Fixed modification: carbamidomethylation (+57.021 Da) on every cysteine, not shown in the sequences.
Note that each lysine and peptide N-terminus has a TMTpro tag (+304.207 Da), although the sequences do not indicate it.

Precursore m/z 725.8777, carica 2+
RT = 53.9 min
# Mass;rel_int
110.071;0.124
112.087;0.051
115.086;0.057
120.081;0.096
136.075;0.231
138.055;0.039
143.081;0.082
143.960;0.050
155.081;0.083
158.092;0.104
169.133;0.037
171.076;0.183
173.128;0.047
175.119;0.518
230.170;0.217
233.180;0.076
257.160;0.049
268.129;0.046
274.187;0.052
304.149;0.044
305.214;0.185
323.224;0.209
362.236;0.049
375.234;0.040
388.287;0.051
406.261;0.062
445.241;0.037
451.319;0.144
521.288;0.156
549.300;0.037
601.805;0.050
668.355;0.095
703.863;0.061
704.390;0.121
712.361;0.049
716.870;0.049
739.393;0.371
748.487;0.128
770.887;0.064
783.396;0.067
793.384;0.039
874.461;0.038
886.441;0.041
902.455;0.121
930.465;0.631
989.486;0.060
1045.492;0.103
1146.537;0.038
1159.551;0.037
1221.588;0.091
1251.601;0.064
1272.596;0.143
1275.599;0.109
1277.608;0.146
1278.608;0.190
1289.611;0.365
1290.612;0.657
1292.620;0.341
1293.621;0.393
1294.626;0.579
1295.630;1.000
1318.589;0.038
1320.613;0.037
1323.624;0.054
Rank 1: TDFAYSSTVR - near certain
PTMs: only the fixed ones
Calculated mass: 1449.7424 Da
Mass error: -1.1 ppm
Bonds covered: 9 of 9
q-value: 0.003
Protein: Complement component C8 beta chain (C8B, P07358)
Peptide ends: one end was not made by the enzyme
Fragment annotation: 112.087 R-NH3 immonium; 120.081 F immonium; 136.075 Y immonium; 158.092 y1-NH3; 175.119 y1; 257.160 y2-NH3; 274.187 y2; 305.214 tag ion; 375.234 y3; 406.261 b1; 445.241 y4-NH3; 521.288 b2; 549.300 y5; 668.355 b3; 712.361 y6; 716.870 prec-H2O(2+); 739.393 b4; 783.396 y7; 874.461 a5; 902.455 b5; 930.465 y8; 989.486 b6; 1045.492 y9; 1159.551 b8-H2O

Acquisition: The specimen is from Homo sapiens. Digestion of the proteins employed trypsin. Acquired on Orbitrap Exploris 480 with HCD.